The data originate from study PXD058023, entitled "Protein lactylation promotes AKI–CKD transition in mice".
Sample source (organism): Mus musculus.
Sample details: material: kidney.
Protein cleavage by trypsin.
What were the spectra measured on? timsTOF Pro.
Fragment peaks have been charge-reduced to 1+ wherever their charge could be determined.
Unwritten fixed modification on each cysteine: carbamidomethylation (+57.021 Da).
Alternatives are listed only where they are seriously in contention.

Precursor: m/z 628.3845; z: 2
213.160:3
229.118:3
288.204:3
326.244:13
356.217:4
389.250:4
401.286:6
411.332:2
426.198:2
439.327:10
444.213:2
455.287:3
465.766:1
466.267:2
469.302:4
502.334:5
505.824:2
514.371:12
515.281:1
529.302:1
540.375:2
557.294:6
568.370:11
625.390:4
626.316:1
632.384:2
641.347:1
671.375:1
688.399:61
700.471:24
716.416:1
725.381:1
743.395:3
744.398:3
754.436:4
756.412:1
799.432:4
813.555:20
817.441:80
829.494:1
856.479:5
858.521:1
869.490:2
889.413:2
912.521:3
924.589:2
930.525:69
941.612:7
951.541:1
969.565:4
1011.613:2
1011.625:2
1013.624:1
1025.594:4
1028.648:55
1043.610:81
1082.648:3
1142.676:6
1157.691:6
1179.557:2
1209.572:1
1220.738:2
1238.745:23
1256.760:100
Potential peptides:
- LVILEGELK[hydroxyisobutyryl]R (90%)
Chemical formula: C57H102N14O17
Precursor error: -0.2 ppm
Bonds covered: 8 of 9
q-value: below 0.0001
From protein: Tropomyosin alpha-4 chain (Tpm4, Q6IRU2)
Protein positions: 133-142
Taxon: Mus musculus
Precursor neutral mass: 1254.754 Da
Residues the ladder does not order: K9-R10
Assigned peaks:
y8	1043.61
y6	817.44
y7	930.53
y5	688.40
b3	326.24
b5	568.37
b4	439.33
y9	1142.68
y3	502.33
b7	754.44
y6-H2O	799.43
y8-H2O	1025.59
y2	389.25
b6	625.39
int ILE	356.22
int VILE	455.29
b2	213.16
y7-H2O	912.52
a4	411.33
a5	540.38
y7++	465.77
y5-NH3	671.38